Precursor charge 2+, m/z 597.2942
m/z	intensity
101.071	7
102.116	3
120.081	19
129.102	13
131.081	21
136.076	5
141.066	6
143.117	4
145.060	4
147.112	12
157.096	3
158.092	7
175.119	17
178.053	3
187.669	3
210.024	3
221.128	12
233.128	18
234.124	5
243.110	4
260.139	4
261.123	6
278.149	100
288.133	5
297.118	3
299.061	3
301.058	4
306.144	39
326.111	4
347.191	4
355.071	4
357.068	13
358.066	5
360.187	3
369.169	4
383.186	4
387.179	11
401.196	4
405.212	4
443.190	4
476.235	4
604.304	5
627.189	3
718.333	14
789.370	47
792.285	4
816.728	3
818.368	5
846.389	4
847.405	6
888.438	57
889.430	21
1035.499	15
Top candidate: [Carbamidomethyl]-TFVANQEAEK (more likely than not)
What each peak is: 101.071 (imm(Q)), 120.081 (imm(F)), 129.102 (y1-H2O), 131.081 (a1), 147.112 (y1), 243.110 (int NQ), 278.149 (a2), 288.133 (b2-H2O), 306.144 (b2), 347.191 (y3), 405.212 (b3), 476.235 (y4), 718.333 (y6), 789.370 (y7), 888.438 (y8), 1035.499 (y9)

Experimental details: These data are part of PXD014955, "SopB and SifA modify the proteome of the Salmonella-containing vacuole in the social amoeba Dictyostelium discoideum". Organisms in this study: Dictyostelium discoideum and Salmonella enterica subsp. enterica serovar Typhimurium str. 14028S. Sample details: fraction: gel slice 6. Enzyme used for proteolysis: trypsin. Tandem mass spectra were obtained on Q Exactive by means of HCD fragmentation.